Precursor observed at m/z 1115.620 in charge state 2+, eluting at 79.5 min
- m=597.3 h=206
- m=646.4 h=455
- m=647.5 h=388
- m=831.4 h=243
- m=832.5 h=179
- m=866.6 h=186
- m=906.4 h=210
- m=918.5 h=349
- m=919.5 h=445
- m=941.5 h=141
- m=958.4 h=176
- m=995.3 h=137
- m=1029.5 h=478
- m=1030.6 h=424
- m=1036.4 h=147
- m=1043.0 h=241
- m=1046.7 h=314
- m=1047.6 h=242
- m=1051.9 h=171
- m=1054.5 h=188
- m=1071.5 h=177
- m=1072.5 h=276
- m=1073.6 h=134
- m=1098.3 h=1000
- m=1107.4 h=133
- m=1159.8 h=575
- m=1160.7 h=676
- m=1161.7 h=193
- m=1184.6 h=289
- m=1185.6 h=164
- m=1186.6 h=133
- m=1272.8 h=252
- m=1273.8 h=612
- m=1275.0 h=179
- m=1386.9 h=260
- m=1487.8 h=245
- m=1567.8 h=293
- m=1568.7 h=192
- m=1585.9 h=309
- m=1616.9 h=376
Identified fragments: y6 = 646.4, y8 +GK = 831.4, y9 +S = 918.5, y10 +Q = 1046.7, y11 +I = 1159.8, y12 +L = 1272.8, b8 = 958.4, b9 +L = 1071.5, b10 +I = 1184.6, b17^2 = 919.5, y10-NH3 = 1029.5, b5-H2O = 597.3, b8-NH3 = 941.5, b9-NH3 = 1054.5, b14-NH3 = 1567.8, y10 M+1 = 1047.6, b10 M+1 = 1185.6, b14-NH3 M+1 = 1568.7
Possible peptides:
* ELEKDETLLIQSGKPVGVFK [highly likely, 90%]
Theoretical neutral mass: 2229.2256 Da
Matched intensity: 44%
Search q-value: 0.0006
Measured neutral mass: 2229.225 Da
Residues the ladder does not order: E1-L8, G13-K14, P15-G17, V18-K20

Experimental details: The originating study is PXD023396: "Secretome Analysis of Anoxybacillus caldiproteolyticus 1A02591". Species: Thermaerobacillus caldiproteolyticus. Conditions of this sample: strain: 1A02591; material: culture supernatant (secretome); medium: casein medium (0.3% casein, 0.2% yeast extract, artificial seawater, pH 7.5); time: 12 h growth at 55°C; extract: TCA/acetone precipitated proteins, trypsin digest; genome: JAEILW000000000. Protease: trypsin. The spectra come from LTQ Orbitrap Elite, and fragmentation was by CID. The fragment scans are low resolution (about ±0.5 m/z).